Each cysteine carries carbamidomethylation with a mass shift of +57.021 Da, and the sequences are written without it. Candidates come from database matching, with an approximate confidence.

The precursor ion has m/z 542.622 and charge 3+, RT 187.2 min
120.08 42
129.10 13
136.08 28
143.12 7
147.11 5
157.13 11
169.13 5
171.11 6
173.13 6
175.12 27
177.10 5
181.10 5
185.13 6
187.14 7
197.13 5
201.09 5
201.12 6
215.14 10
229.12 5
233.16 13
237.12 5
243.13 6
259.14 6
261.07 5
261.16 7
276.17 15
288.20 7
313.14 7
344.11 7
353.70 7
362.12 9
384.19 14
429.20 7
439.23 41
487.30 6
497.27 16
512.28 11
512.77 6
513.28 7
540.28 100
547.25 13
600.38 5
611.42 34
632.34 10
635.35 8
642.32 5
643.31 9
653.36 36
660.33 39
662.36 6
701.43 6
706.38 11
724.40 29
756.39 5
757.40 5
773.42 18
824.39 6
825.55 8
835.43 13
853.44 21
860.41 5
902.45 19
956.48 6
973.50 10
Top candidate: LPTNAYIEALTYTR
Match confidence: 0.98
Mods: none
Theoretical neutral mass: 1624.8461 Da
Explained intensity: 67%
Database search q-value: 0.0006
Precursor neutral mass: 1624.844 Da
Specificity: one end was not made by the enzyme
Fragment assignments: 136.08 = imm. Y | 157.13 = int(AL-CO) | 175.12 = y1 | 185.13 = int(AL) | 187.14 = int(LT-CO) | 197.13 = int(LT-H2O) | 201.09 = int(EA) | 215.14 = int(LT) | 243.13 = int(IE) | 259.14 = y2-NH3 | 276.17 = y2 | 353.70 = y6-H2O(2+) | 384.19 = int(PTNA) | 439.23 = y3 | 497.27 = b5 | 540.28 = y4 | 547.25 = int(PTNAY) | 632.34 = a6 | 635.35 = y5-H2O | 642.32 = b6-H2O | 643.31 = b6-NH3 | 653.36 = y5 | 660.33 = b6 | 706.38 = y6-H2O | 724.40 = y6 | 756.39 = b7-NH3 | 773.42 = b7 | 835.43 = y7-H2O | 853.44 = y7 | 902.45 = b8 | 956.48 = b9-NH3 | 973.50 = b9

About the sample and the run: The sample: organism: Synechococcus; treatment: uninfected. The peptides result from digestion with trypsin. Fragmentation: HCD; instrument: Q Exactive.